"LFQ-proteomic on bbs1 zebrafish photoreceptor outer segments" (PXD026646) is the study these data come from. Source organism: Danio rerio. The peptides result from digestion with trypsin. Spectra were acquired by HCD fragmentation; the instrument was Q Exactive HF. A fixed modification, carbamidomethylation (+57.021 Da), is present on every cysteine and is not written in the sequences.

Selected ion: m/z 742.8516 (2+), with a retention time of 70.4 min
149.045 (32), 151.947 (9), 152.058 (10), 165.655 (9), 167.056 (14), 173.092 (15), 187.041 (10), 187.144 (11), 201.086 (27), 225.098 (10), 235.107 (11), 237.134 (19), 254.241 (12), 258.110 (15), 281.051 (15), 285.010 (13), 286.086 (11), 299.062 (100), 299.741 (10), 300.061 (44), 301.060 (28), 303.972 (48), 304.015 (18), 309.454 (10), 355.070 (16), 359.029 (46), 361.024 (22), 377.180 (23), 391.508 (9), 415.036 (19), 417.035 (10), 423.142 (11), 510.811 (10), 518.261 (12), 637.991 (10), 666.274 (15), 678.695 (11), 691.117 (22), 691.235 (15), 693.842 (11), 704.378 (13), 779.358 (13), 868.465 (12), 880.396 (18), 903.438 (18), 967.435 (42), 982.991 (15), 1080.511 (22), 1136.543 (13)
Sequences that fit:
1. AEGFISTLEM[+15.9949]EGGK (99%)
Modified residues: oxidation on M10; Calculated mass: 1483.6865 Da; Explained intensity: 21%; Cleavages seen: 7 of 13; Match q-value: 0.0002; From protein: Uncharacterized protein ccdc136b isoform X1 (ccdc136b, A0A8M2BBU7); Protein positions: 319-332; Organism: Danio rerio; Observed mass: 1483.689 Da; Residues the ladder does not order: A1-E2, E9-K14
Identified fragments:
m/z 666.274: y6+
m/z 779.358: y7+ +L
m/z 880.396: y8+ +T
m/z 967.435: y9+ +S
m/z 1080.511: y10+ +I
m/z 201.086: b2+ +AE
m/z 258.110: b3+ +G
m/z 518.261: b5+ +FI
m/z 903.438: y9-CH4SO+
m/z 173.092: a2+